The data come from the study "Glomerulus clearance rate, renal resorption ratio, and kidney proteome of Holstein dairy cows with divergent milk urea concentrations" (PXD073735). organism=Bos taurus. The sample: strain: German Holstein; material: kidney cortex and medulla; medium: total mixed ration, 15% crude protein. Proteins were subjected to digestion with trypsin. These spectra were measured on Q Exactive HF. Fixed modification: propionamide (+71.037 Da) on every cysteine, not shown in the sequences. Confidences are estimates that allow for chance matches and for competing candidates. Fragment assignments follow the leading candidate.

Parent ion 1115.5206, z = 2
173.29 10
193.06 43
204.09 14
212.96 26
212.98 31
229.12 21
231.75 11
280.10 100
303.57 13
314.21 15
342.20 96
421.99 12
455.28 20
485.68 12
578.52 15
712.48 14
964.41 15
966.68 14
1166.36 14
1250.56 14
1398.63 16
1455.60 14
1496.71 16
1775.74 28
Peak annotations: 193.06 -> y1 +C, 280.10 -> y2 +S, 964.41 -> y9, 1775.74 -> y19, 229.12 -> b2 +LD, 342.20 -> b3 +I, 455.28 -> b4 +I, 314.21 -> a3
Matches:
1. LDIIPNSGGPGSSAGPNSTEVSC (90%)
Share of listed intensity explained: 58% | Backbone bonds with an ion: 6 of 22 | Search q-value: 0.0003 | From protein: Protein NDRG1 (NDRG1, Q3SYX0) | Protein's organism: Bos taurus | Neutral mass: 2229.027 Da | Stretches of unproven order: L1-D2, P5-A14, G15-V21